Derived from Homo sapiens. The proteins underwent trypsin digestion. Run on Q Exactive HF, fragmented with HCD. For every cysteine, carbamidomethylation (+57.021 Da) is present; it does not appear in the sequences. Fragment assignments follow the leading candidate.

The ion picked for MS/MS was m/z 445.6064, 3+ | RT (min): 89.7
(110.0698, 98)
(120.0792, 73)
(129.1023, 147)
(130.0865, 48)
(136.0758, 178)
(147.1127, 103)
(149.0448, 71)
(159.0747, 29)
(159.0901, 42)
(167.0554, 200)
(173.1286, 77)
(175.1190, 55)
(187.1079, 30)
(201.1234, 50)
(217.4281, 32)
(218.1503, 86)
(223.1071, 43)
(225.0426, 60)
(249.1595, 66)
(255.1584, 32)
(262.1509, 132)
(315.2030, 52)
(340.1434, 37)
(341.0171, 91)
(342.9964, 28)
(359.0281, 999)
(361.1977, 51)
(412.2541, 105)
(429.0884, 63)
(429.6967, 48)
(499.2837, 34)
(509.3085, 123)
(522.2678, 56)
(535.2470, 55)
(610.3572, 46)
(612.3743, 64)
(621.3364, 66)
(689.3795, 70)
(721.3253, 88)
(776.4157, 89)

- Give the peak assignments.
  147.1127,y1+
218.1503,y2+
315.2030,y3+
412.2541,y4+
509.3085,y5+
255.1584,y5++
610.3572,y6+
499.2837,b5+
612.3743,b6+
129.1023,y1-H2O+
130.0865,y1-NH3+
201.1234,y2-NH3+

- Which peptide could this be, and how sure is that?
  GKLEAIITPPPAK
Confidence: 99%

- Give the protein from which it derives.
  Core histone macro-H2A.1 (MACROH2A1, O75367), residues 122 to 134.

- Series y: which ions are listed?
  y1, y2, y3, y4, y5 and y6.